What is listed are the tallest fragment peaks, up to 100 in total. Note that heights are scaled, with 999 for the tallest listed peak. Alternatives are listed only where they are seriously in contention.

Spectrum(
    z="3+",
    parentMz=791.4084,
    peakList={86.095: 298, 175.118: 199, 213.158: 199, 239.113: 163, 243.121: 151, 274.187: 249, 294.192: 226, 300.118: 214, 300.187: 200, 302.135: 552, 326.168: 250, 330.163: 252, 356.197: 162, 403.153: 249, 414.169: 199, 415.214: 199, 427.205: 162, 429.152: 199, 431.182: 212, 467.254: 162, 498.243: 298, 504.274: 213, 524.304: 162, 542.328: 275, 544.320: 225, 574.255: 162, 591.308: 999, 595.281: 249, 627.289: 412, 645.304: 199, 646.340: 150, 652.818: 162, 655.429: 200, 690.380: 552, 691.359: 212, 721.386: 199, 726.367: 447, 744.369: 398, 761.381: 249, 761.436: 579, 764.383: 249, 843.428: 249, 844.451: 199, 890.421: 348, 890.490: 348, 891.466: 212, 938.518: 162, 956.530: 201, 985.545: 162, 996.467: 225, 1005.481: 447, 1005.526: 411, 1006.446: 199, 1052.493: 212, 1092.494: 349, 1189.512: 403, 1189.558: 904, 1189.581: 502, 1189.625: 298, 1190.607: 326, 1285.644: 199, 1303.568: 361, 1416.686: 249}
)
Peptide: SDVLETVVLINPSDEAVSTEVR - 0.99
Modified residues: none
Formula: C101H170N26O39
Calculated mass: 2371.2118 Da
Error: -3.6 ppm
Bond coverage: 14 of 21
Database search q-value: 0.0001
Protein: Microtubule-associated protein 1B (MAP1B, P46821)
Organism: Homo sapiens
Observed mass: 2371.203 Da
Order taken from the database: S1-V3, E5-T6, I10-N11, D14-A16, T19-E20
Fragment assignments:
- imm. L/I, 86.095
- y1, 175.118
- y2, 274.187
- internal PSD, 300.118
- b3, 302.135
- internal ETV, 330.163
- b4, 415.214
- y4, 504.274
- y5, 591.308
- y11^2, 595.281
- b6-H2O, 627.289
- b6, 645.304
- y6, 690.380
- b7-H2O, 726.367
- b7, 744.369
- b8, 843.428
- b9-H2O, 938.518
- b9, 956.530
- y9, 1005.481
- y10, 1092.494
- y11, 1189.558
- y13, 1416.686

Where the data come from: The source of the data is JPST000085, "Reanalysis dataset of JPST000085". The sample comes from Homo sapiens. Sample conditions: strain: 585A1 induced pluripotent stem cell line; material: cells. Cleavage enzyme: trypsin. Mass spectrometer: TripleTOF 5600.